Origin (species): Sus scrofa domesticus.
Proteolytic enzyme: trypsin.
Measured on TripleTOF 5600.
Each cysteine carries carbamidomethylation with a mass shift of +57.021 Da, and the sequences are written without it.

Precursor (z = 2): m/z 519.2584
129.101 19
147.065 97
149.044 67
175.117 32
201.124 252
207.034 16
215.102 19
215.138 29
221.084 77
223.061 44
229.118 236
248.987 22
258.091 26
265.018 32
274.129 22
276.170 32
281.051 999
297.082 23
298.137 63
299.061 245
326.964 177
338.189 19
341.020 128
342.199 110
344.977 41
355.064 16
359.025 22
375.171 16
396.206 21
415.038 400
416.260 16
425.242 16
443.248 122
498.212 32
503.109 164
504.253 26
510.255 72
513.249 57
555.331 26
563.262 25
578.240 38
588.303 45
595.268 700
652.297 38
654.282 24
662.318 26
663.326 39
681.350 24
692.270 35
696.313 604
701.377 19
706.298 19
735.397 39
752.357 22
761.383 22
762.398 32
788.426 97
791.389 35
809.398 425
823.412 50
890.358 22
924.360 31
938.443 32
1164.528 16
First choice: DLLTPCYR
Probability: 0.99
Calculated monoisotopic mass: 1036.5012 Da | Bonds covered: 5 of 7 | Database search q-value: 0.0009 | Protein: Beta-hexosaminidase subunit beta (HEXB, Q29548) | Location: 278-285 | Species: Sus scrofa | Observed mass: 1036.502 Da | Order not fixed by the main ion series: D1-L2, C6-Y7
What each peak is: y1 at 175.117; y3 at 498.212; y4 at 595.268; y4(2+) at 298.137; y5 at 696.313; y6 at 809.398; b2 at 229.118; b3 at 342.199; b4 at 443.248; y4-NH3 at 578.240; y6-H2O at 791.389; b4-H2O at 425.242; a2 at 201.124; p-H2O(2+) at 510.255; internal LT at 215.138; internal PC at 258.091